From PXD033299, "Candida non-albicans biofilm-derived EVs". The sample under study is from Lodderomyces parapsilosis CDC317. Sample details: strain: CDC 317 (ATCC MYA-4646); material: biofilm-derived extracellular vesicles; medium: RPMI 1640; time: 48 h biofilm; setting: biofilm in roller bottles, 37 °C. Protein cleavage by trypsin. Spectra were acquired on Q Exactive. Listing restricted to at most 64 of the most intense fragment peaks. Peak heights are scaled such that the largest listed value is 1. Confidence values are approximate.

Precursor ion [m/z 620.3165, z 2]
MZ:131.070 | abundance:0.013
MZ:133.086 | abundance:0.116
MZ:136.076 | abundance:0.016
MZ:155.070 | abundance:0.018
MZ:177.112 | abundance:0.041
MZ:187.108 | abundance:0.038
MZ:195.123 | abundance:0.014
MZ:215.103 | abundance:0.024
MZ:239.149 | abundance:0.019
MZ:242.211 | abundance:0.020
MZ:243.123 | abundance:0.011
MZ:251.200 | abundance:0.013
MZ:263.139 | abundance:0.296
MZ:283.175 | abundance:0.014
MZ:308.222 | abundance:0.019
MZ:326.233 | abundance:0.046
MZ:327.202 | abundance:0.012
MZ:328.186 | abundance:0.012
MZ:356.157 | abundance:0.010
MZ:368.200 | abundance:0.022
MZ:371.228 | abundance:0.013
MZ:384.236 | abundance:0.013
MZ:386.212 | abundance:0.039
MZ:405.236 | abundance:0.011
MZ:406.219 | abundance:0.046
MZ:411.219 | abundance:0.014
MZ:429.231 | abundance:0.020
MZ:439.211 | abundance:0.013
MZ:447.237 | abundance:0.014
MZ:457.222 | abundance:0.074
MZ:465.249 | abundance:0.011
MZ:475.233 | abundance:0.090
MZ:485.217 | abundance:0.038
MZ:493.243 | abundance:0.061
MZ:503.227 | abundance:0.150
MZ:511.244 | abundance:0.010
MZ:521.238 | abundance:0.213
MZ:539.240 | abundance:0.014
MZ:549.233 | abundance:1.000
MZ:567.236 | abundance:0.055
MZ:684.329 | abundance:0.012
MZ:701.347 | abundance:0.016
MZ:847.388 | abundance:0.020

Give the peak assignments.
y2 at 263.139, a2 at 187.108, b2 at 215.103, b8-NH3 at 847.388, b4 at 429.231, b7 at 701.347, immonium Y at 136.076, b4-H2O at 411.219, b3 at 328.186

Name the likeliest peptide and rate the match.
1. DVLTNSAYIPF [0.99]

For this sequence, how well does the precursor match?
Calculation gives m/z 620.3164, hence an error of +0.1 ppm.

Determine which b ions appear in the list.
b2, b3, b4 and b7.

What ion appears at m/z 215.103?
The peak at m/z 215.103 belongs to b2, i.e. the first 2 residues (DV), charge 1+.

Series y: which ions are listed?
y2.